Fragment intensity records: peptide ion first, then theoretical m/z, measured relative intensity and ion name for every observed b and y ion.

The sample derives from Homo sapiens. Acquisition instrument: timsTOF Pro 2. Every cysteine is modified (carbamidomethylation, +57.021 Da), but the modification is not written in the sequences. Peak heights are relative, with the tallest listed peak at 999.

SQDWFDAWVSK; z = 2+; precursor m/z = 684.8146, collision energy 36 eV
• moz: 216.098, h: 560, label: b2
• moz: 331.125, h: 690, label: b3
• moz: 333.213, h: 731, label: y3
• moz: 517.204, h: 690, label: b4
• moz: 519.293, h: 382, label: y4
• moz: 590.330, h: 203, label: y5
• moz: 705.357, h: 999, label: y6
• moz: 779.299, h: 455, label: b6
• moz: 852.425, h: 374, label: y7
• moz: 1038.504, h: 398, label: y8
• moz: 1153.531, h: 97, label: y9

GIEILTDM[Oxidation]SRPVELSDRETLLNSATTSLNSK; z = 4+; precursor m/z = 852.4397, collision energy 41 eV
• moz: 300.155, h: 761, label: b3
• moz: 348.188, h: 679, label: y3
• moz: 413.239, h: 999, label: b4
• moz: 526.324, h: 475, label: b5
• moz: 548.304, h: 483, label: y5
• moz: 627.371, h: 393, label: b6
• moz: 649.352, h: 508, label: y6
• moz: 729.369, h: 459, label: b13²⁺
• moz: 750.399, h: 442, label: y7
• moz: 821.436, h: 418, label: y8
• moz: 875.453, h: 311, label: y16²⁺
• moz: 908.468, h: 581, label: y9
• moz: 1029.512, h: 761, label: b18²⁺
• moz: 1080.036, h: 835, label: b19²⁺
• moz: 1132.567, h: 360, label: b10
• moz: 1136.578, h: 311, label: b20²⁺
• moz: 1138.092, h: 663, label: y21²⁺
• moz: 1193.120, h: 581, label: b21²⁺
• moz: 1248.679, h: 319, label: y12
• moz: 1250.142, h: 794, label: b22²⁺

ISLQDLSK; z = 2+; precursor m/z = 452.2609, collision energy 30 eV
• moz: 314.207, h: 467, label: b3
• moz: 557.293, h: 532, label: b5
• moz: 590.314, h: 638, label: y5
• moz: 703.398, h: 492, label: y6
• moz: 790.430, h: 999, label: y7

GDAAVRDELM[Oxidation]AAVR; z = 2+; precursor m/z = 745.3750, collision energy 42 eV
• moz: 244.093, h: 452, label: b3
• moz: 274.187, h: 583, label: y2
• moz: 315.130, h: 598, label: b4
• moz: 345.224, h: 569, label: y3
• moz: 416.262, h: 416, label: y4
• moz: 570.299, h: 474, label: b6
• moz: 676.381, h: 999, label: y6
• moz: 685.326, h: 474, label: b7
• moz: 805.424, h: 408, label: y7
• moz: 814.369, h: 277, label: b8
• moz: 920.451, h: 445, label: y8
• moz: 927.453, h: 241, label: b9
• moz: 1145.526, h: 284, label: b11
• moz: 1216.563, h: 532, label: b12

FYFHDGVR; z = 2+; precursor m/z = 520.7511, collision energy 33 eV
• moz: 311.139, h: 394, label: b2
• moz: 331.209, h: 342, label: y3
• moz: 446.236, h: 314, label: y4
• moz: 583.295, h: 699, label: y5
• moz: 595.266, h: 103, label: b4
• moz: 710.293, h: 239, label: b5
• moz: 730.363, h: 999, label: y6
• moz: 767.315, h: 324, label: b6
• moz: 866.383, h: 202, label: b7
• moz: 893.426, h: 338, label: y7

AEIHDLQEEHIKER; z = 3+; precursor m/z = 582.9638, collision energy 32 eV
• moz: 404.203, h: 999, label: b7²⁺
• moz: 406.225, h: 406, label: y6²⁺
• moz: 432.257, h: 491, label: y3
• moz: 451.230, h: 872, label: b4
• moz: 545.341, h: 533, label: y4
• moz: 591.317, h: 770, label: y9²⁺
• moz: 648.831, h: 991, label: y10²⁺
• moz: 679.341, h: 610, label: b6
• moz: 682.399, h: 770, label: y5
• moz: 717.360, h: 686, label: y11²⁺
• moz: 722.365, h: 525, label: b12²⁺
• moz: 773.902, h: 889, label: y12²⁺
• moz: 811.442, h: 635, label: y6
• moz: 936.442, h: 745, label: b8
• moz: 940.485, h: 423, label: y7
• moz: 1065.485, h: 525, label: b9
• moz: 1068.543, h: 770, label: y8

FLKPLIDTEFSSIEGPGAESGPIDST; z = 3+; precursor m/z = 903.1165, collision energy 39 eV
• moz: 261.160, h: 336, label: b2
• moz: 322.124, h: 90, label: y3
• moz: 389.255, h: 573, label: b3
• moz: 529.300, h: 647, label: b9²⁺
• moz: 532.261, h: 794, label: y5
• moz: 589.283, h: 549, label: y6
• moz: 602.834, h: 606, label: b10²⁺
• moz: 646.350, h: 729, label: b11²⁺
• moz: 676.315, h: 336, label: y7
• moz: 712.476, h: 540, label: b6
• moz: 746.408, h: 360, label: b13²⁺
• moz: 805.357, h: 426, label: y8
• moz: 810.930, h: 328, label: b14²⁺
• moz: 827.503, h: 565, label: b7
• moz: 839.440, h: 761, label: b15²⁺
• moz: 876.395, h: 491, label: y9
• moz: 928.550, h: 115, label: b8
• moz: 951.996, h: 655, label: b18²⁺
• moz: 1016.517, h: 450, label: b19²⁺
• moz: 1030.469, h: 581, label: y11
• moz: 1057.593, h: 598, label: b9
• moz: 1060.033, h: 565, label: b20²⁺
• moz: 1087.490, h: 745, label: y12
• moz: 1088.544, h: 704, label: b21²⁺
• moz: 1137.070, h: 557, label: b22²⁺
• moz: 1193.612, h: 205, label: b23²⁺
• moz: 1204.661, h: 352, label: b10
• moz: 1216.533, h: 500, label: y13
• moz: 1251.126, h: 999, label: b24²⁺
• moz: 1329.617, h: 737, label: y14
• moz: 1378.725, h: 491, label: b12
• moz: 1416.649, h: 360, label: y15
• moz: 1491.809, h: 385, label: b13
• moz: 1620.852, h: 344, label: b14
• moz: 1677.873, h: 213, label: b15

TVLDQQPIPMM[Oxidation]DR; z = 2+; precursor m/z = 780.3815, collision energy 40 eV
• moz: 429.234, h: 333, label: b4
• moz: 557.293, h: 390, label: b5
• moz: 665.275, h: 737, label: y5
• moz: 685.352, h: 999, label: b6
• moz: 875.411, h: 808, label: y7
• moz: 895.488, h: 446, label: b8
• moz: 1003.470, h: 354, label: y8
• moz: 1123.582, h: 71, label: b10
• moz: 1246.555, h: 305, label: y10
• moz: 1359.640, h: 439, label: y11

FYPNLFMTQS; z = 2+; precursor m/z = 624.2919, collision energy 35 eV
• moz: 234.108, h: 447, label: y2
• moz: 335.156, h: 490, label: y3
• moz: 635.319, h: 999, label: b5
• moz: 726.349, h: 447, label: y6
• moz: 782.387, h: 374, label: b6
• moz: 913.428, h: 282, label: b7
• moz: 937.445, h: 349, label: y8

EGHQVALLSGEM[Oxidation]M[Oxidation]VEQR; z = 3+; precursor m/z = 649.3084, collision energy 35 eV
• moz: 303.178, h: 439, label: y2
• moz: 324.130, h: 537, label: b3
• moz: 368.193, h: 537, label: b7²⁺
• moz: 413.183, h: 450, label: y6²⁺
• moz: 432.220, h: 491, label: y3
• moz: 452.189, h: 468, label: b4
• moz: 506.215, h: 370, label: y8²⁺
• moz: 531.289, h: 999, label: y4
• moz: 549.731, h: 416, label: y9²⁺
• moz: 551.257, h: 381, label: b5
• moz: 606.273, h: 393, label: y10²⁺
• moz: 622.294, h: 595, label: b6
• moz: 634.801, h: 318, label: b12²⁺
• moz: 678.324, h: 306, label: y5
• moz: 735.378, h: 704, label: b7
• moz: 825.359, h: 427, label: y6
• moz: 848.462, h: 381, label: b8
• moz: 880.427, h: 635, label: y15²⁺
• moz: 935.495, h: 416, label: b9
• moz: 954.402, h: 519, label: y7
• moz: 992.516, h: 381, label: b10
• moz: 1011.423, h: 127, label: y8
• moz: 1098.455, h: 306, label: y9
• moz: 1121.559, h: 323, label: b11

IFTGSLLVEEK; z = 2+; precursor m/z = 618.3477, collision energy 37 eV
• moz: 261.160, h: 401, label: b2
• moz: 276.155, h: 999, label: y2
• moz: 405.198, h: 401, label: y3
• moz: 504.266, h: 952, label: y4
• moz: 617.350, h: 606, label: y5
• moz: 730.435, h: 299, label: y6
• moz: 817.467, h: 315, label: y7
• moz: 874.488, h: 401, label: y8
• moz: 975.536, h: 692, label: y9
• moz: 1122.604, h: 346, label: y10

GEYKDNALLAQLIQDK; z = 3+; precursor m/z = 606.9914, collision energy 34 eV
• moz: 390.198, h: 466, label: y3
• moz: 502.756, h: 999, label: b9²⁺
• moz: 503.282, h: 466, label: y4
• moz: 613.859, h: 75, label: y11²⁺
• moz: 616.366, h: 366, label: y5
• moz: 707.299, h: 466, label: b6
• moz: 744.425, h: 466, label: y6
• moz: 778.337, h: 591, label: b7
• moz: 815.462, h: 416, label: y7
• moz: 891.421, h: 466, label: b8
• moz: 928.546, h: 866, label: y8
• moz: 1041.630, h: 716, label: y9

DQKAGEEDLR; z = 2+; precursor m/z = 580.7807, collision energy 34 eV
• moz: 288.203, h: 999, label: y2
• moz: 403.230, h: 699, label: y3
• moz: 532.273, h: 503, label: y4
• moz: 718.337, h: 668, label: y6
• moz: 758.332, h: 541, label: b7
• moz: 789.374, h: 864, label: y7
• moz: 873.358, h: 413, label: b8
• moz: 986.443, h: 841, label: b9

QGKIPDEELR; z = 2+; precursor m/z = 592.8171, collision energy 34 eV
• moz: 288.203, h: 469, label: y2
• moz: 314.182, h: 885, label: b3
• moz: 417.246, h: 379, label: y3
• moz: 427.266, h: 757, label: b4
• moz: 546.288, h: 999, label: y4
• moz: 661.315, h: 371, label: y5
• moz: 758.368, h: 356, label: y6
• moz: 871.452, h: 182, label: y7